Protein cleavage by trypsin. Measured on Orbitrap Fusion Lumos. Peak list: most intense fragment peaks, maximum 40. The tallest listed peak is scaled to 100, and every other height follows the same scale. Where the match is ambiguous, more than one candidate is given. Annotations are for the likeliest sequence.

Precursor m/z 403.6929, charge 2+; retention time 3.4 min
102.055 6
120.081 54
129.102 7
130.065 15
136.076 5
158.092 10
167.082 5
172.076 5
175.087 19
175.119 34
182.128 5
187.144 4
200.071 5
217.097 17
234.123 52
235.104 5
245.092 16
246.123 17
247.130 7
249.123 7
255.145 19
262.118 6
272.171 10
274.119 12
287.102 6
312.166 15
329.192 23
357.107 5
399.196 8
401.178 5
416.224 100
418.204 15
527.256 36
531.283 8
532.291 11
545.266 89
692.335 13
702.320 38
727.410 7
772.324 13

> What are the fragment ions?
416.224 → y4
545.266 → y5
120.081 → immonium F
234.123 → a2
527.256 → y5-H2O
175.119 → y1
329.192 → y3
255.145 → y2-NH3
245.092 → b2-NH3
312.166 → y3-NH3
692.335 → y6
272.171 → y2
158.092 → y1-NH3
399.196 → y4-NH3
102.055 → immonium E
262.118 → b2

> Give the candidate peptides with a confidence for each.
NFESGPR (confidence 0.99)

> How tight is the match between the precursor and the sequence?
Calculated m/z: 403.6932; error: -0.8 ppm.

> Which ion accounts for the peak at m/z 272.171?
It is y2 at m/z 272.171: the last 2 residues (PR), charge 1+.

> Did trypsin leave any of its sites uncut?
No site was missed.